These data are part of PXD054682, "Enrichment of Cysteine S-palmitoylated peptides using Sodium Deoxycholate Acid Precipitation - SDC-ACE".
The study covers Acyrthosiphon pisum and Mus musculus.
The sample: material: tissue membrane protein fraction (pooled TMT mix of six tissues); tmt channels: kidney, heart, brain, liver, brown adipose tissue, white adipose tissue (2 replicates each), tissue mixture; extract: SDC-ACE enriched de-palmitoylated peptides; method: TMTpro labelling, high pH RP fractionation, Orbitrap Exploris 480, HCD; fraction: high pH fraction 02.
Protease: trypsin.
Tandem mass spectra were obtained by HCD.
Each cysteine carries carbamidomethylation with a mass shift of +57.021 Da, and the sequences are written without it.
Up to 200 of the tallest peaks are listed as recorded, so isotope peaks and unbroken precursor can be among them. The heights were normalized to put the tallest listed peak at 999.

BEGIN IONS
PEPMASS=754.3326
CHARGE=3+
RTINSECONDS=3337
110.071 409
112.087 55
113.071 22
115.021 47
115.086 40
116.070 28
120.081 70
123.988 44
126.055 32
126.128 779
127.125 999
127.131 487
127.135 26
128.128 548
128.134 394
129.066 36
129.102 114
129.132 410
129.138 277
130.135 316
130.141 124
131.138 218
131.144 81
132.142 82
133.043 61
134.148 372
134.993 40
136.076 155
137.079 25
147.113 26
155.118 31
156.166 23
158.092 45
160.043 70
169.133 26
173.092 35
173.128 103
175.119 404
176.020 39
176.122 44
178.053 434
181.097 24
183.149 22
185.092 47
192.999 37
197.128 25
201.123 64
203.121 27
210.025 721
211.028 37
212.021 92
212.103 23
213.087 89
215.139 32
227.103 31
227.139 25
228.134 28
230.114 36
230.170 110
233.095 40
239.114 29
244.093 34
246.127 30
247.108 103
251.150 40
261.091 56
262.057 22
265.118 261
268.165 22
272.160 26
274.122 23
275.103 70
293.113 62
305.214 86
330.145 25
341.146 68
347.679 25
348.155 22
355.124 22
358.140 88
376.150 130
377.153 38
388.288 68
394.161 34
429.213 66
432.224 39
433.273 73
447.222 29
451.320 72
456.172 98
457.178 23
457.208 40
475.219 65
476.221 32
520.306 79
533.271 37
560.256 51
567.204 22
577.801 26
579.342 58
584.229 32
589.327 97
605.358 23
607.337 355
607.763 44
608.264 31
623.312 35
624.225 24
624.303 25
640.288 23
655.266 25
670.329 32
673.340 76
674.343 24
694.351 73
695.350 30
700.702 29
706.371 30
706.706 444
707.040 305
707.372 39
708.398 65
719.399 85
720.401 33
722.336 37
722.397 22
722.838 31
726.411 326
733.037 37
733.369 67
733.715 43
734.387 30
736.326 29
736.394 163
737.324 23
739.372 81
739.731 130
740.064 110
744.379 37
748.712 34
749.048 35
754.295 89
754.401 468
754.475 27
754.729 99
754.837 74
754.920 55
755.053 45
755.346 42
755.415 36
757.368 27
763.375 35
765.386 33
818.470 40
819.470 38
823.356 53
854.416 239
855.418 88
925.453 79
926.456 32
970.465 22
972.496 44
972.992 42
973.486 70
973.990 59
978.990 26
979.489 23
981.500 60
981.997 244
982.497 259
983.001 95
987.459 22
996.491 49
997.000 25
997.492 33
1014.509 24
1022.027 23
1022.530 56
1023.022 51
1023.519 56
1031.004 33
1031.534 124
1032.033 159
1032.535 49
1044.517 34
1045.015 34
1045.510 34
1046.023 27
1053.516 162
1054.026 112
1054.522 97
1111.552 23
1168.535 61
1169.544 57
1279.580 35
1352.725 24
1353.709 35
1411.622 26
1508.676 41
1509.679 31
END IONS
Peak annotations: y3 = 432.224 | y4 = 533.271 | y5 = 670.329 | y6 = 757.368 | y7 = 854.416 | y8 = 925.453 | y9 = 996.491 | y10 = 1053.516 | y11 = 1168.535 | y13 = 1411.622 | y14 = 1508.676 | b2 = 293.113 | b3 = 394.161 | y12-NH3 = 1279.580 | y12-NH3++ = 640.288 | b2-H2O = 275.103 | b3-H2O = 376.150 | b4-H2O = 475.219 | a2 = 265.118 | imm. H = 110.071 | imm. Y = 136.076 | imm. Y isotope = 137.079 | b3-H2O isotope = 377.153 | b4-H2O isotope = 476.221 | y7 isotope = 855.418 | y8 isotope = 926.456 | y9 isotope = 997.492 | y10 isotope = 1054.522 | y11 isotope = 1169.544 | y14 isotope = 1509.679
Possible sequences:
1. EYTVMEPDQDGAAPSHTHIY (99%)
PTMs: none
Molecular formula: C98H141N25O35S
Theoretical neutral mass: 2259.9743 Da
Explained intensity: 13%
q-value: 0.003
Protein: Nidogen-1 (Nid1, P10493)
Position in protein: 586-605
Taxon: Mus musculus
Measured neutral mass: 2259.976 Da